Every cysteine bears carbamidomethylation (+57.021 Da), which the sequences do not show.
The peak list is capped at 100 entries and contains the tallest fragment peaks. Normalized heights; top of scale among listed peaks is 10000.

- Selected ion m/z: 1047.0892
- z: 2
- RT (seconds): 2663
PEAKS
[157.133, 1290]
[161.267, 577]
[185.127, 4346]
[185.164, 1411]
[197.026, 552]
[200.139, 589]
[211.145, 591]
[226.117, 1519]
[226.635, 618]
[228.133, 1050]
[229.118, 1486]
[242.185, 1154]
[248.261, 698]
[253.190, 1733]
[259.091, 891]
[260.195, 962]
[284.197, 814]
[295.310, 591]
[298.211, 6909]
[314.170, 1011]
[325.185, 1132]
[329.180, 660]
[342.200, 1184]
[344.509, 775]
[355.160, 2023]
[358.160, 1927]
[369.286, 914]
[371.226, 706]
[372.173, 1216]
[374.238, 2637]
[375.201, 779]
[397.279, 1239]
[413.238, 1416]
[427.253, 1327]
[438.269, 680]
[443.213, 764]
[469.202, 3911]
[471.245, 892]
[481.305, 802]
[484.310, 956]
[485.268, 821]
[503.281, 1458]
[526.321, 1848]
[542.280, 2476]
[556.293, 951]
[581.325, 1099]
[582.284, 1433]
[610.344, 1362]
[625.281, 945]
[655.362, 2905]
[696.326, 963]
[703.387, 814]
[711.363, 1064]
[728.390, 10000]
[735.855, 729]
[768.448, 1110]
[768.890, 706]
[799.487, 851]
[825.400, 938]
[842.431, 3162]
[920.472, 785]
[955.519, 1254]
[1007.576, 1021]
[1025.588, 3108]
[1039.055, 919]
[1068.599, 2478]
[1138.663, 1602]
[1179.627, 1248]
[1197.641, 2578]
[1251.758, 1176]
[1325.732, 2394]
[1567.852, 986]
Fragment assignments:
260.195: y2 +IK
374.238: y3 +N
503.281: y4 +E
728.390: y6 +PQ
842.431: y7 +N
955.519: y8 +I
1068.599: y9 +L
1197.641: y10 +E
1325.732: y11 +K
1567.852: y13 +EL
185.127: b2 +LA
298.211: b3 +I
397.279: b4 +V
526.321: b5 +E
655.362: b6 +E
768.448: b7 +L
1025.588: b9 +KE
1138.663: b10 +L
1251.758: b11 +I
242.185: y2-18
485.268: y4-18
711.363: y6-17
825.400: y7-17
1179.627: y10-18
1007.576: b9-18
157.133: a2
369.286: a4
200.139: int. IN-28
226.117: int. PQ
228.133: int. IN
229.118: int. VE
259.091: int. EE
284.197: int. AIV
325.185: int. INP
342.200: int. IVE
355.160: int. PQE
358.160: int. VEE
371.226: int. ELK
372.173: int. EEL
413.238: int. AIVE
438.269: int. LINP
469.202: int. NPQE
471.245: int. IVEE
484.310: int. LKEL
582.284: int. PQENI
Top hit: LAIVEELKELINPQENIK (very high, 99%)
Modifications: none
Formula: C94H161N23O30
Theoretical neutral mass: 2092.1780 Da
Explained intensity: 77%
Bond coverage: 14 of 17
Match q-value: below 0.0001
Organism: Flavobacterium johnsoniae
Measured neutral mass: 2092.164 Da
Residues the ladder does not order: L1-A2, P13-Q14, I17-K18

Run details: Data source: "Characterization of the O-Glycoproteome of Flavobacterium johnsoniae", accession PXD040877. The material is from Flavobacterium johnsoniae UW101. Recorded for this sample: strain: UW101; material: soluble fraction; extract: SDS-PAGE gel bands, trypsin digest. The digest was prepared with trypsin. MS/MS acquired on Orbitrap Fusion Lumos.